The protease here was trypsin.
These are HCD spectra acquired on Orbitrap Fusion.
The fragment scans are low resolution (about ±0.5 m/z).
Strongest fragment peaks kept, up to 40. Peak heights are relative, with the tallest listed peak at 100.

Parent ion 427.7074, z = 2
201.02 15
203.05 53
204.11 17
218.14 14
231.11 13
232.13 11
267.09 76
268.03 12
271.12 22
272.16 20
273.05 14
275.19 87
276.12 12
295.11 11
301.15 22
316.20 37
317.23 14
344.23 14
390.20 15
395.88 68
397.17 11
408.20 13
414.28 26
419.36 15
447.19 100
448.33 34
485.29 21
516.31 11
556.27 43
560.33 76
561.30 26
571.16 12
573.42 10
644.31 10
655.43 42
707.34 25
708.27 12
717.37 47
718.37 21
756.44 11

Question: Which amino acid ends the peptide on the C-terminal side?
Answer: K (lysine).

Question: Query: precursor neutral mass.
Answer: With 1.00728 as the proton mass, (m/z − 1.00728) × 2 = 853.400 Da.

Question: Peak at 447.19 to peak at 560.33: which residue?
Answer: The two peaks differ by 113.14; this matches leucine or isoleucine (L/I), residue mass 113.08.

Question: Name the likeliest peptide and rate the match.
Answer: M(+15.99)FIGDGAK, 0.99

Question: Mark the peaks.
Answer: 218.14 = y2; 275.19 = y3; 447.19 = y5; 560.33 = y6; 707.34 = y7; 295.11 = b2; 408.20 = b3; 267.09 = a2; 390.20 = y4 or b3-H2O; 448.33 = y5 isotope; 561.30 = y6 isotope